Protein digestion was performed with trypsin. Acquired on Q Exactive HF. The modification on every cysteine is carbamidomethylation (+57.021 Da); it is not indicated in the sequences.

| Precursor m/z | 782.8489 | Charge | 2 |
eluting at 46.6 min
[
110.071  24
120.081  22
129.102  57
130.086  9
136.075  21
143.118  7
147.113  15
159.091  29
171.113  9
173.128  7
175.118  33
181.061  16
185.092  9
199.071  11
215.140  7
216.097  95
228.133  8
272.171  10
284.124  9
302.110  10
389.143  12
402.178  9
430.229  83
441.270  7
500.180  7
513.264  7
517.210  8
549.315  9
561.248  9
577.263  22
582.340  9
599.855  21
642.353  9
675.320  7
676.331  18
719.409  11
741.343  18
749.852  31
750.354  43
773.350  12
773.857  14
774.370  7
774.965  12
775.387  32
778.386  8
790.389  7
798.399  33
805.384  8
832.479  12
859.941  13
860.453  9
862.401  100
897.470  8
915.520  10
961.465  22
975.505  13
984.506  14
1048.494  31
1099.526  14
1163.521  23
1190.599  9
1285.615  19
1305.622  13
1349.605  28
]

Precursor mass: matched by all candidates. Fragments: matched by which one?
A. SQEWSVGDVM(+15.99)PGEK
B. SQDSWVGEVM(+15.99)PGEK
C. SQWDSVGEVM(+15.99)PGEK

Answer: C
Matches (b and y ions) = 6 for A, 9 for B and 13 for C.

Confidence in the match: almost certain
Peak identities:
ion	m/z
y1-H2O	129.102
y1-NH3	130.086
y1	147.113
Imm-W	159.091
b2-NH3	199.071
b2	216.097
int(PGE)	284.124
int(WDS)	389.143
b3	402.178
y4	430.229
b4-NH3	500.180
y5-CH4SO	513.264
b4	517.210
y5	577.263
y6	676.331
parent-H2O^2+	773.857
y8-CH4SO	798.399
y7	805.384
y8	862.401
y9-CH4SO	897.470
y9	961.465
y10-CH4SO	984.506
y10	1048.494
y11-CH4SO	1099.526
y11	1163.521
y12	1349.605